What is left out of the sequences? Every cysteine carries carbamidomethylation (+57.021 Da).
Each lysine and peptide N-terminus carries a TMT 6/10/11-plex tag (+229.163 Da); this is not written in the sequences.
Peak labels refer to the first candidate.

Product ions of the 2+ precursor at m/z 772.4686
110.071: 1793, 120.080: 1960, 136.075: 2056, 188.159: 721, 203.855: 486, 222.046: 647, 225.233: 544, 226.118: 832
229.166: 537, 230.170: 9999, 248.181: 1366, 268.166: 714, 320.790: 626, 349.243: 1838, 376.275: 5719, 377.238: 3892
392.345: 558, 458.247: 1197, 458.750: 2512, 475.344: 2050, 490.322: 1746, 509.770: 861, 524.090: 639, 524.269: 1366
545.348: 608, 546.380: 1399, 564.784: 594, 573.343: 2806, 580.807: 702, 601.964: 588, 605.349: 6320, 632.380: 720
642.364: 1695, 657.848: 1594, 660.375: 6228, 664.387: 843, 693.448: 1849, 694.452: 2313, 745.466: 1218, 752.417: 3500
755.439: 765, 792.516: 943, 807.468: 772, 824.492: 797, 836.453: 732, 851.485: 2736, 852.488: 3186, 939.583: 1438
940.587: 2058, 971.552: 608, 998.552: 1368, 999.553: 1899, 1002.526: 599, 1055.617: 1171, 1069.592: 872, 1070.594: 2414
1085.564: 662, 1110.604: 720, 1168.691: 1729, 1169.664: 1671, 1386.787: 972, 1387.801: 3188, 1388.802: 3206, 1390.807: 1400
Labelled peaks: y1 +K (376.275), y2 +V (475.344), y3 +A (546.380), y4 +F (693.448), y5 +V (792.516), y6 +F (939.583), b1 +F (377.238), b2 +L (490.322), b3 +D (605.349), b4 +F (752.417), b5 +V (851.485), b6 +F (998.552), b7 +A (1069.592), a1 (349.243), F immonium (120.080), cleaved tag (230.170)
Proposed peptides:
1. FLDFVFAVK (prob. 0.99)
Modified residues: only the fixed ones
Molecular formula: C72[13C]8H120N12[15N]2O16
Precursor mass error: +0.7 ppm
Explained intensity: 42%
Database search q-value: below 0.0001
Protein: Lysosome-associated membrane glycoprotein 2 (LAMP2, A0ABI7VVB5)
Position in protein: 340-348
Organism: Felis catus
Residues the ladder does not order: none

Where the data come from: The sample under study is from Felis catus. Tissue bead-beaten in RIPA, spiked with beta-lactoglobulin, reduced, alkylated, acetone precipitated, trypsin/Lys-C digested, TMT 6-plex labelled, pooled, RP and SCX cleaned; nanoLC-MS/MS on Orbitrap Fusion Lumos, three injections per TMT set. Digestion: trypsin. The spectra were recorded on Orbitrap Fusion Lumos.